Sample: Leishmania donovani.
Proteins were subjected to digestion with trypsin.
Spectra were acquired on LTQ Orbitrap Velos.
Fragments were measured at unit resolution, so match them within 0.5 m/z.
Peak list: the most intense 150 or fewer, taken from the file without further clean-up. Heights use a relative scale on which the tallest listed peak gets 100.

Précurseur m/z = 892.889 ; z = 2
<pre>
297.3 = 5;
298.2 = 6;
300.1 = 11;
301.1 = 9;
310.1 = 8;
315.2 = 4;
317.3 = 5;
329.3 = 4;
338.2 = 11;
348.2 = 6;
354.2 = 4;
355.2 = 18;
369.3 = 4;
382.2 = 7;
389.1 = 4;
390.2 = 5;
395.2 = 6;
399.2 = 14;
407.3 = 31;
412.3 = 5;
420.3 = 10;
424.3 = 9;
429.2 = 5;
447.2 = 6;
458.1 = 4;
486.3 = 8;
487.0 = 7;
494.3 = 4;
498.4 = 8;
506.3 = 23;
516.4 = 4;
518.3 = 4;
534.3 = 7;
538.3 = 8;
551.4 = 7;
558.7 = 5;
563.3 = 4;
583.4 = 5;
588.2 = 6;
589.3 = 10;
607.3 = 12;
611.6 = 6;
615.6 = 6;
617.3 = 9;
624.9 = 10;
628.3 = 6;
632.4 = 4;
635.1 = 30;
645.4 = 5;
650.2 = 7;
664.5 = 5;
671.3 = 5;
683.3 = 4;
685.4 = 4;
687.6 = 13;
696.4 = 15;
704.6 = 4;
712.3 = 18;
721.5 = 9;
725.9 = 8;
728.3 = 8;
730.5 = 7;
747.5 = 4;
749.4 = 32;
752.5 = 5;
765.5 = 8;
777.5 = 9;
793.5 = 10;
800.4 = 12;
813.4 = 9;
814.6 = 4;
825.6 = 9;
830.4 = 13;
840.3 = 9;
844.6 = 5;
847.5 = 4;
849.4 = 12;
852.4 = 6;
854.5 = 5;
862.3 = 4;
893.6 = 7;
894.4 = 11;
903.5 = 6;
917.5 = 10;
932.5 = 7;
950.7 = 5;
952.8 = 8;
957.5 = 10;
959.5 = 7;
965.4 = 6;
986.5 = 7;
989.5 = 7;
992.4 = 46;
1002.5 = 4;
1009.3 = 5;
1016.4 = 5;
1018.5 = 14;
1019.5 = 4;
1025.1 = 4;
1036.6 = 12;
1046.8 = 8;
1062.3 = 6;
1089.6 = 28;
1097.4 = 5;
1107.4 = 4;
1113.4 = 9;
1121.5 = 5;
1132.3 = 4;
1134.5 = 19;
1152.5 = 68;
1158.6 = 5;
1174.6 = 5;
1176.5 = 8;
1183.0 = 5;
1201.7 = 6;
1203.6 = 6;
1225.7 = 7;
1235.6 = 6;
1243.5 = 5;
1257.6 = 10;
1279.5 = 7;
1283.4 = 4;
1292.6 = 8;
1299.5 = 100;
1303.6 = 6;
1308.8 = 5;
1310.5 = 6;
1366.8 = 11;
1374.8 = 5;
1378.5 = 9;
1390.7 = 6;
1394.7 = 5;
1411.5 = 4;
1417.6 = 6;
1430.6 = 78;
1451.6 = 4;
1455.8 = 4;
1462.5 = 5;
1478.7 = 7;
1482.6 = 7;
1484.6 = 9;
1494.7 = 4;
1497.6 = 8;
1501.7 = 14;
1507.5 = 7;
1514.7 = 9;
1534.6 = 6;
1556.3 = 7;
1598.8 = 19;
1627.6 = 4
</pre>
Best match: WPAMFC[Carbamidomethyl]NENEVTMR
Confidence in the match: very high, 99%
PTMs: carbamidomethylation on C6; Chemical formula: C76H113N21O23S3; Monoisotopic mass: 1783.7480 Da; Intensity explained: 35%; Bond coverage: 9 of 13; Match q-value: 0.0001; Order not shown by the fragments: N7-E8, N9-E10, T12-R14
Fragment assignments: 407.3: y3 +TMR; 506.3: y4 +V; 749.4: y6 +NE; 992.4: y8 +NE; 1152.5: y9 +C[Carbamidomethyl]; 1299.5: y10 +F; 1430.6: y11 +M; 1501.7: y12 +A; 1598.8: y13 +P; 355.2: b3 +WPA; 486.3: b4 +M; 1279.5: b10; 1378.5: b11 +V; 390.2: y3-NH3; 617.3: y5-H2O; 1134.5: y9-H2O; 1484.6: y12-NH3; 338.2: b3-NH3; 1462.5: b12-NH3